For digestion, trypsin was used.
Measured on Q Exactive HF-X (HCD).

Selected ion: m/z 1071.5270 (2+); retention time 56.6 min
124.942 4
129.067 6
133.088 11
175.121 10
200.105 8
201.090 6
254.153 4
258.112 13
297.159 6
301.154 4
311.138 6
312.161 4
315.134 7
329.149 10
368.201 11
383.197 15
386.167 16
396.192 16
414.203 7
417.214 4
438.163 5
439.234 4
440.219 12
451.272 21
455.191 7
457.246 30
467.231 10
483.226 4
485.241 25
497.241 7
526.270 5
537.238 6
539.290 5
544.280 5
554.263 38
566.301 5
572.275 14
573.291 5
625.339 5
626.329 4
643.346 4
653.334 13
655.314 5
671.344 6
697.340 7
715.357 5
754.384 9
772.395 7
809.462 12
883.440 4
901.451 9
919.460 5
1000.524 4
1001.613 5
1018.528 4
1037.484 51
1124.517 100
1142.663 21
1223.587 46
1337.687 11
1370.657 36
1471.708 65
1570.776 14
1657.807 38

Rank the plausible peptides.
AGAEGVSVTFVSPNEMDYLR
P(correct): 0.99

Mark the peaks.
1124.517: y9; 1471.708: y12; 1037.484: y8; 1223.587: y10; 1657.807: y14; 554.263: b7-H2O; 1370.657: y11; 457.246: a6; 485.241: b6; 451.272: y3; 1570.776: y13; 572.275: b7; 258.112: internal-GAE; 653.334: b8-H2O; 175.121: y1; 329.149: b4; 467.231: b6-H2O; 754.384: b9-H2O; 901.451: b10-H2O; 200.105: b3; 315.134: internal-GAEG; 697.340: y5; 772.395: b9; 201.090: internal-AE; 129.067: b2; 671.344: b8; 311.138: b4-H2O; 544.280: a7; 919.460: b10; 566.301: y4; 1000.524: b11-H2O; 643.346: a8; 1018.528: b11; 301.154: a4

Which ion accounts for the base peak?
Peak m/z 1124.517 -> y9: the last 9 residues (SPNEMDYLR), charge 1+.

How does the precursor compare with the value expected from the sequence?
The error is +13.8 ppm relative to the theoretical m/z of 1071.5122.